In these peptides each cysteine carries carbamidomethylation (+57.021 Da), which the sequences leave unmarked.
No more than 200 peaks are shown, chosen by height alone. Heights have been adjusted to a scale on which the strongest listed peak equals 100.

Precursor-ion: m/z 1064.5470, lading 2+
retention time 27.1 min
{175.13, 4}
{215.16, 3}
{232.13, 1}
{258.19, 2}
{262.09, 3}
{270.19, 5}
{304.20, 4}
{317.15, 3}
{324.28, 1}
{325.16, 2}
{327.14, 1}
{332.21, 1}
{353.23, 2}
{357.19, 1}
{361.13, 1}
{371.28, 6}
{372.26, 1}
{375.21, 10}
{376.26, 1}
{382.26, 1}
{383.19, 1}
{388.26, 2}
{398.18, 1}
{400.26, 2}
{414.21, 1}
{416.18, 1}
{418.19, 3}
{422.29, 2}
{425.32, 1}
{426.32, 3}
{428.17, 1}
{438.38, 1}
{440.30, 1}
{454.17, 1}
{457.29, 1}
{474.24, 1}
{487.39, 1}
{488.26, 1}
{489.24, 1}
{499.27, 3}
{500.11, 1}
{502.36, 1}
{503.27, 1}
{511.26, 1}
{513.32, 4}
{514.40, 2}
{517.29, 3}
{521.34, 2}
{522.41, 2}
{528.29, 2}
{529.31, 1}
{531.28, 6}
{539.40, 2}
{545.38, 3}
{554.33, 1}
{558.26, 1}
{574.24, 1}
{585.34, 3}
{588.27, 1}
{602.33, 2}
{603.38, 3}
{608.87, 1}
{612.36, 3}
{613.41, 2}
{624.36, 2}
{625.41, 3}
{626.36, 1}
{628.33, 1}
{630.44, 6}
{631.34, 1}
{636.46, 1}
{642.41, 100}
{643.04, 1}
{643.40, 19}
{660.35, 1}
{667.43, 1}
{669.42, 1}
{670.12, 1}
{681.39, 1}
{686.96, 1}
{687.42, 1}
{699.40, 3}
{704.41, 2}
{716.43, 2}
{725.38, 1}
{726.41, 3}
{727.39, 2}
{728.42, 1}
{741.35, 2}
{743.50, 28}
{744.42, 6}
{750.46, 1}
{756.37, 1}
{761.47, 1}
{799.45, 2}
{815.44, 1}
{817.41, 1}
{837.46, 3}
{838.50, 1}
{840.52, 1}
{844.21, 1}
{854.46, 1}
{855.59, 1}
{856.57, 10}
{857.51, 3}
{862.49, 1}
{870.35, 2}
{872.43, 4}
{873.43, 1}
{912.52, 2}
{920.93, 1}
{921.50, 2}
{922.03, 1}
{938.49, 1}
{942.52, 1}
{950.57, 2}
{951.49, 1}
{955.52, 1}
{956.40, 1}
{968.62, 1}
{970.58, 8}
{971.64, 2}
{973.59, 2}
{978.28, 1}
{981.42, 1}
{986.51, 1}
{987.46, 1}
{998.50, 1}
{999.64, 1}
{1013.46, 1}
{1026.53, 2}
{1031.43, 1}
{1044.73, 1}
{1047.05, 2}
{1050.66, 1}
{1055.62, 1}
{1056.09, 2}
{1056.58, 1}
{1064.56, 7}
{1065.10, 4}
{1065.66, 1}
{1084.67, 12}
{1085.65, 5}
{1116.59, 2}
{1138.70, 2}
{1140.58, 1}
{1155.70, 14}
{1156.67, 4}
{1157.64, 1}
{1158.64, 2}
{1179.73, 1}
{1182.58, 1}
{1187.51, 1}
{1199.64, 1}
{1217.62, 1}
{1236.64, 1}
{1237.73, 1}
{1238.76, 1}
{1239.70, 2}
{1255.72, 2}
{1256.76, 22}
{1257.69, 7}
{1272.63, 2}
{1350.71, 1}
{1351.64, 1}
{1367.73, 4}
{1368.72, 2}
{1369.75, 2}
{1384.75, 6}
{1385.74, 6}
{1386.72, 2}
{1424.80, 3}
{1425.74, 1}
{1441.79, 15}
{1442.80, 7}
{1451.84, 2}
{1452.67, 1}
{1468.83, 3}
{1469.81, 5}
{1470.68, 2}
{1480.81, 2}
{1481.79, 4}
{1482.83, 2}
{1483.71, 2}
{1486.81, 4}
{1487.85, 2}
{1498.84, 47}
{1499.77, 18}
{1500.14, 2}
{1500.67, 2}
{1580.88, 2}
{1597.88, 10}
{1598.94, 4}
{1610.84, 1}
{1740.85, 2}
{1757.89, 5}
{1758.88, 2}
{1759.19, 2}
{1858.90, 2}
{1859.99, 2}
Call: GVITCVGGQTANNLTPGLAER
Certainty: 99%
Calculated monoisotopic mass: 2127.0743 Da; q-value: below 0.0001; Source protein: Carbamoyl phosphate synthase arginine-specific large chain (Nmar_1085, A9A4K3); Residues: 634-654; Measured neutral mass: 2127.079 Da
Ions assigned:
175.13: y1
270.19: b3
304.20: y2
353.23: b4-H2O
371.28: b4
372.26: b4 isotope
375.21: y3
376.26: y3 isotope
513.32: b5-H2O
514.40: b5-H2O isotope
528.29: y5-NH3
531.28: b5
545.38: y5
602.33: a6
612.36: b6-H2O
625.41: y6-NH3
626.36: y6-NH3 isotope
630.44: b6
631.34: b6 isotope
642.41: y6
743.50: y7
744.42: b8
799.45: y16 2+
856.57: y8
857.51: y8 isotope
872.43: b9
873.43: b9 isotope
970.58: y9
971.64: y9 isotope
973.59: b10
1084.67: y10
1085.65: y10 isotope
1155.70: y11
1156.67: y11 isotope
1256.76: y12
1257.69: y12 isotope
1384.75: y13
1385.74: b14
1386.72: b14 isotope
1424.80: y14-NH3
1425.74: y14-NH3 isotope
1441.79: y14
1442.80: y14 isotope
1468.83: b15-H2O
1469.81: b15-NH3
1470.68: b15-NH3 isotope
1481.79: y15-NH3
1482.83: y15-NH3 isotope
1486.81: b15
1487.85: b15 isotope
1498.84: y15
1499.77: y15 isotope
1580.88: y16-NH3
1597.88: y16
1598.94: y16 isotope
1757.89: y17
1758.88: y17 isotope
1858.90: y18
1859.99: y18 isotope

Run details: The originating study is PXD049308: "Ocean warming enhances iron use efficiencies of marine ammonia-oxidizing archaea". Sample origin: Nitrosopumilus maritimus SCM1. Conditions of this sample: strain: SCM1; material: whole cells; medium: trace metal clean medium with 1 mM ammonia. The proteins underwent trypsin digestion. What were the spectra measured on? Orbitrap Fusion. MS2 resolution: low (0.5 m/z tolerance).